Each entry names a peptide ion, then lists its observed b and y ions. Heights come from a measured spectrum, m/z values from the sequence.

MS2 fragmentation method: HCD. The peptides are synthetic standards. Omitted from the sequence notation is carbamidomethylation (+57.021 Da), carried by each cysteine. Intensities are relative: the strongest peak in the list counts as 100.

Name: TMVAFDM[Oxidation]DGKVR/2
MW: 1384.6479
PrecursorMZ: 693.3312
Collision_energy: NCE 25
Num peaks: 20
175.119 10 y1+
233.095 70 b2+
274.187 9 y2+
332.164 42 b3+
403.201 24 b4+
459.304 12 y4+
492.234 10 y8++
527.753 49 y9++
550.269 7 b5+
574.331 4 y5+
577.287 100 y10++
642.807 14 y11++
665.296 12 b6+
721.366 22 y6+
836.393 38 y7+
927.359 6 b8+
983.461 46 y8+
1054.499 59 y9+
1153.567 27 y10+
1211.543 7 b11+

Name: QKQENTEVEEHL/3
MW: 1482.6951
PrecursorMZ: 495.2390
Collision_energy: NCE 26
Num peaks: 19
132.102 3 y1+
269.161 21 y2+
313.661 7 y5++
314.656 2 b5++
365.180 3 b6++
385.219 2 b3+
398.203 17 y3+
428.706 3 y7++
429.701 5 b7++
479.235 2 b8++
514.262 2 b4+
527.246 48 y4+
626.314 100 y5+
628.305 10 b5+
678.326 6 y11++
729.353 2 b6+
755.357 30 y6+
856.405 10 y7+
858.395 7 b7+

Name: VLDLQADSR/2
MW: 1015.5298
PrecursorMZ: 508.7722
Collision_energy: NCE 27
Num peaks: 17
175.119 2 y1+
213.160 28 b2+
262.151 18 y2+
288.640 1 y5++
328.187 29 b3+
345.182 3 y6++
377.178 5 y3+
402.696 1 y7++
441.271 3 b4+
448.215 19 y4+
459.238 6 y8++
569.329 2 b5+
576.274 30 y5+
640.366 1 b6+
689.358 22 y6+
804.385 100 y7+
917.469 14 y8+

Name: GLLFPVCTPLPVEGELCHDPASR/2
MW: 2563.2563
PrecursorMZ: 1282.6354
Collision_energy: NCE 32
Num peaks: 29
171.113 11 b2+
175.119 5 y1+
262.151 1 y2+
284.197 49 b3+
430.241 100 y4+
528.318 3 b5+
545.268 8 y5+
627.386 2 b6+
682.327 6 y6+
733.838 13 y13++
787.417 4 b7+
838.907 10 y15++
842.357 7 y7+
888.465 6 b8+
955.441 9 y8+
969.446 9 y17++
1067.506 47 y19++
1068.019 32 b19++
1084.484 2 y9+
1098.602 2 b10+
1141.041 17 y20++
1141.505 29 y10+
1197.583 3 y21++
1270.548 7 y11+
1466.669 46 y13+
1579.753 3 y14+
1676.806 51 y15+
1777.854 13 y16+
1937.884 7 y17+